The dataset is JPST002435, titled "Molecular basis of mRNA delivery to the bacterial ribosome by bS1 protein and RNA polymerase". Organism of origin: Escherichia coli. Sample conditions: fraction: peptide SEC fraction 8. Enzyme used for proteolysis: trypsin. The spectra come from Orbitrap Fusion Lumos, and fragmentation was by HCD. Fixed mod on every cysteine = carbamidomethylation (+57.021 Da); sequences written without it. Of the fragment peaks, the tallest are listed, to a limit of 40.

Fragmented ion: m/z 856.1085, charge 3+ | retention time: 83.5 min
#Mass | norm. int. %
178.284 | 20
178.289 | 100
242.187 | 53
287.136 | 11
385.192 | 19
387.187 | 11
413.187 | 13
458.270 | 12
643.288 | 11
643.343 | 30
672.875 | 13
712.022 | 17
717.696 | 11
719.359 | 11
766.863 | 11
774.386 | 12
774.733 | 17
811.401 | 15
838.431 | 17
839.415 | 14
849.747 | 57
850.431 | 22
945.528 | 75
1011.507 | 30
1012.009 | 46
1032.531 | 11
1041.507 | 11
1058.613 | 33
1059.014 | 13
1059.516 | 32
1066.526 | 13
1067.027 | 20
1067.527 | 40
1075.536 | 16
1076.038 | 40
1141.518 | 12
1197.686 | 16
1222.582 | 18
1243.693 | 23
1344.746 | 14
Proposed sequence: QTISLGGCEIYTGQLN[Deamidated]GTEVALLK [0.50]
Measured neutral mass: 2565.304 Da
Fragment matches:
ion	m/z
y9+	945.528
y2-H2O+	242.187
y10+	1058.613
b10+	1059.516
y12+	1243.693
parent-NH3+++	850.431
b11+	1222.582
y13+	1344.746
y13++	672.875
b10-H2O+	1041.507
int LN[Deamidated]GT	387.187
int TGQ	287.136